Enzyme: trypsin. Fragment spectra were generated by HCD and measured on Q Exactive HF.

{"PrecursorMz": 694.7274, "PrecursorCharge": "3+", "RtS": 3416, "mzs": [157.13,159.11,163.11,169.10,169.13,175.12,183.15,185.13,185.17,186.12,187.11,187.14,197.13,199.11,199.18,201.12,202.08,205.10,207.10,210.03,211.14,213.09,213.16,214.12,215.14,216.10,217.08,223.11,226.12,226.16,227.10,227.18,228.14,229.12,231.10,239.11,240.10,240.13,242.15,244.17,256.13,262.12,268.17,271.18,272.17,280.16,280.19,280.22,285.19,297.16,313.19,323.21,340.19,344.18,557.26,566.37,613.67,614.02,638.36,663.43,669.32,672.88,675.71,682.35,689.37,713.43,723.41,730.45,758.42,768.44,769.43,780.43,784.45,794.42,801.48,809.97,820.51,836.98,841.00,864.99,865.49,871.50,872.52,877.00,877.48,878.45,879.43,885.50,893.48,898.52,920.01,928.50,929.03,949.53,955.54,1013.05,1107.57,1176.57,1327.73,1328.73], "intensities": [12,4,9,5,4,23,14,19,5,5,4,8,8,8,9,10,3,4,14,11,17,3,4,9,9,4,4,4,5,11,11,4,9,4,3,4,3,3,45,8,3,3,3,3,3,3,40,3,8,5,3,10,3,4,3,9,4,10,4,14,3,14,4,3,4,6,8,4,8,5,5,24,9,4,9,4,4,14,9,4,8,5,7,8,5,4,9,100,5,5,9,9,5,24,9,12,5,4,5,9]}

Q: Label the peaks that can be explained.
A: 175.12 y1, 663.43 y5, 893.48 y7, 672.88 y11++, 723.41 y12++, 780.43 y13++, 836.98 y14++, 885.50 y15++, 949.53 y17++, 185.13 b2, 242.15 b3, 313.19 b4, 271.18 y2-NH3, 1327.73 y11-NH3, 877.00 y15-NH3++, 758.42 b15-NH3++, 157.13 a2, 285.19 a4, 226.12 internal GAP, 682.35 internal PVVRDD

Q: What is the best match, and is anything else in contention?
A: ALGAPLNTPVVRDDIYVLR (99%)

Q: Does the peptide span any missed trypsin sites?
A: 1 (after R12).